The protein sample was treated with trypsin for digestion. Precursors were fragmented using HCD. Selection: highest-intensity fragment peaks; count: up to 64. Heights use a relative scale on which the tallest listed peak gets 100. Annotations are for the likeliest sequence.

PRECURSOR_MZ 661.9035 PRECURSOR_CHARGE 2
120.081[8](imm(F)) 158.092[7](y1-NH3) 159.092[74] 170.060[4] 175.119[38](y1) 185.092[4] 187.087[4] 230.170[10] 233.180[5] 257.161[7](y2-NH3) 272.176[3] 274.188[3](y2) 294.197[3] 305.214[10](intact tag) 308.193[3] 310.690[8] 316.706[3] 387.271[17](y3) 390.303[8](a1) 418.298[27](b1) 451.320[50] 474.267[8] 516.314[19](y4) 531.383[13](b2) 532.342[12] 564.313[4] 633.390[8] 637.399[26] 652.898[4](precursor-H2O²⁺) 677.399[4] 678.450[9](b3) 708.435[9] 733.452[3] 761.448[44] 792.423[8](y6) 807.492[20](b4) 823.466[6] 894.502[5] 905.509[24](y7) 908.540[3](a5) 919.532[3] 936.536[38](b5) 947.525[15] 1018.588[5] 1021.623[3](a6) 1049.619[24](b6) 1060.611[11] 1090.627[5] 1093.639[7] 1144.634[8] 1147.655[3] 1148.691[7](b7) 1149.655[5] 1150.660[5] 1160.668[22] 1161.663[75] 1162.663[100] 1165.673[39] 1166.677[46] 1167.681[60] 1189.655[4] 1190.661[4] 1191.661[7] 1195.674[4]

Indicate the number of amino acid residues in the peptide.
The peptide is 8 residues long.

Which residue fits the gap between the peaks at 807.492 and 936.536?
Observed difference: 129.044. Matching residue: glutamate (E). Residue mass: 129.043.

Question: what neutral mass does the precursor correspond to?
Result 1321.792 Da; calc: (m/z − 1.00728) × 2.

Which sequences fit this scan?
[TMTpro]-LLFEELVR (confident)

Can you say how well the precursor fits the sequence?
The computed m/z is 661.9038; the error is therefore -0.4 ppm.